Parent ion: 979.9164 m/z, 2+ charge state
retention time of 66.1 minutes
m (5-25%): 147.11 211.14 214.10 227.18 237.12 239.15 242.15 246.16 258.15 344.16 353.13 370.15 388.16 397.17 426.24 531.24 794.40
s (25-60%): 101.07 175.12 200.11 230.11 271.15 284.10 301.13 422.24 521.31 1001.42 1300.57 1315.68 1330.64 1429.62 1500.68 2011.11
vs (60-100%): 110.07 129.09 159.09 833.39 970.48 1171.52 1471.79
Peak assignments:
101.07 imm. Q
147.11 y1
159.09 imm. W
230.11 int. SAA
258.15 y2-NH3
284.10 b2-NH3
301.13 b2
344.16 int. NSAA
370.15 b3-H2O
388.16 b3
422.24 y3
521.31 y4
1001.42 y8
1171.52 y10
1300.57 y11
1429.62 y12
Suggested sequence: WNSAAEEGLSDC(+45.99)EVFQK
Confidence: 99%
Could also be: n/a
Chemical formula: C83H123N21O30S2
Error: -0.2 ppm
Intensity explained: 43%

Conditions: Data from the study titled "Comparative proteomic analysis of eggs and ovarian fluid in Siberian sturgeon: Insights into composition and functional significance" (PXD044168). Sample source (organism): Acipenser baerii. Protease for the digest: trypsin. Instrument for these spectra: Orbitrap Exploris 480.